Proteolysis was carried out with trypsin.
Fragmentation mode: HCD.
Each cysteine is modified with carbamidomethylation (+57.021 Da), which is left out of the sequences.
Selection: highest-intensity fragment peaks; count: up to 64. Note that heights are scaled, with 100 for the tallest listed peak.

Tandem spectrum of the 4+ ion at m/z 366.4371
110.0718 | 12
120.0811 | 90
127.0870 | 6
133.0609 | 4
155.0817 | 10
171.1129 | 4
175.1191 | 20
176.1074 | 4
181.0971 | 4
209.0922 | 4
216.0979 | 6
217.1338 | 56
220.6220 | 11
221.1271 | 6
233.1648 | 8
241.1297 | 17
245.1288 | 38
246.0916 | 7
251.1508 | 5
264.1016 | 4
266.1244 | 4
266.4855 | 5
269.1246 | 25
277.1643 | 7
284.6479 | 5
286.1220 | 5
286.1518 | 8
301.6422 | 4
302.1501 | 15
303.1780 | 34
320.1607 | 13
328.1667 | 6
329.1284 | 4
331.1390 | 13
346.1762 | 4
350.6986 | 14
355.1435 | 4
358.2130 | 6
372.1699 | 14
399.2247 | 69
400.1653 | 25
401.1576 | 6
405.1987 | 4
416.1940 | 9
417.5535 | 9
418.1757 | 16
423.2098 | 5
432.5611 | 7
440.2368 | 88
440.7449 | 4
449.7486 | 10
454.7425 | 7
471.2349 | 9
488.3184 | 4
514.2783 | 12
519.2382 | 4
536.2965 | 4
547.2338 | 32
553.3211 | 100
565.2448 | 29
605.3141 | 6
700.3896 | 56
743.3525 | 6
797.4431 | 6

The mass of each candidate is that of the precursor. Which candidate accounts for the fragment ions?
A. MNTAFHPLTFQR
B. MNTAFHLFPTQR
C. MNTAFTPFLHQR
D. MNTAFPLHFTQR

Which one? C, MNTAFTPFLHQR.

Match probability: 99%
Annotated peaks:
| m/z | ion |
|---|---|
| 553.3211 | y4 |
| 120.0811 | imm. F |
| 440.2368 | y3 |
| 399.2247 | y6^2+ |
| 700.3896 | y5 |
| 217.1338 | int PF-28 |
| 245.1288 | int PF |
| 303.1780 | y2 |
| 547.2338 | b5-18 |
| 565.2448 | b5 |
| 400.1653 | b4-18 |
| 175.1191 | y1 |
| 418.1757 | b4 |
| 302.1501 | int TAF-18 |
| 350.6986 | y5^2+ |
| 320.1607 | int TAF |
| 514.2783 | y8-18^2+ |
| 110.0718 | imm. H |
| 220.6220 | y3^2+ |
| 449.7486 | y7^2+ |
| 286.1518 | y2-17 |
| 246.0916 | b2 |
| 277.1643 | y4^2+ |
| 797.4431 | y6 |
| 216.0979 | int NT |
| 328.1667 | int FTP-18 |
| 358.2130 | int PFL |
| 266.4855 | y6^3+ |
| 423.2098 | y3-17 |
| 251.1508 | int LH |
| 329.1284 | b3-18 |
| 536.2965 | y4-17 |
| 440.7449 | y7-18^2+ |
| 346.1762 | int FTP |
| 266.1244 | int HQ |